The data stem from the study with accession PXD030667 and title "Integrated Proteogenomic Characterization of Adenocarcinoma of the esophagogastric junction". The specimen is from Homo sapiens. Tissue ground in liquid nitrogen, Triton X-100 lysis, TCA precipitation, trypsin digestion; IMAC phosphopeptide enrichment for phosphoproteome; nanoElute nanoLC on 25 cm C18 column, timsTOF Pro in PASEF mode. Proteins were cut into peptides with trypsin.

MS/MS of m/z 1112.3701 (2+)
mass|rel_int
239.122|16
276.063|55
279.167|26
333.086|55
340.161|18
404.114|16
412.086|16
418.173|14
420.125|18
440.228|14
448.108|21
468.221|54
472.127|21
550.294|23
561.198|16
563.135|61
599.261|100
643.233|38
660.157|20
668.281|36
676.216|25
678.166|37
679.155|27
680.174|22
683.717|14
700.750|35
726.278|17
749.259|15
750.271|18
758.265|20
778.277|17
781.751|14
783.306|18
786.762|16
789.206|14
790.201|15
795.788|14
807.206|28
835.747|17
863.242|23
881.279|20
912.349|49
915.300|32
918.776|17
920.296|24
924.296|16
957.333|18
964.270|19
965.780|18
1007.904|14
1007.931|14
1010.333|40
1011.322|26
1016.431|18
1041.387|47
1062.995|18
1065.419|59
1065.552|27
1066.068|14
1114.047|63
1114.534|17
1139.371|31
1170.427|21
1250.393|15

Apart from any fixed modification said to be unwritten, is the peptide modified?
Yes, report phosphorylation on S6 and carbamidomethylation on C15.

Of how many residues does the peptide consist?
Residues: 18.

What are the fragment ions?
279.17 -> y2 +LF, 726.28 -> y6, 340.16 -> b3 +HTT, 468.22 -> b4 +Q, 599.26 -> b5 +M, 881.28 -> b7 +S[+79.9663]D, 1010.33 -> b8 +E, 1139.37 -> b9 +E, 668.28 -> b6-98, 783.31 -> b7-98, 912.35 -> b8-98, 1041.39 -> b9-98, 1170.43 -> b10-98, 1250.39 -> b10-18, 643.23 -> b11-98^2, 683.72 -> b11-17^2, 700.75 -> b12-98^2, 758.27 -> b13-98^2, 924.30 -> b16-98^2, 440.23 -> a4, 333.09 -> int(DGC[+57.0215])

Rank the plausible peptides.
HTTQMS[+79.9663]DEEEDDDGC[+57.0215]DLF
Match probability: 0.99

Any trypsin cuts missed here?
The peptide contains none.

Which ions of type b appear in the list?
b3, b4, b5, b7, b8 and b9.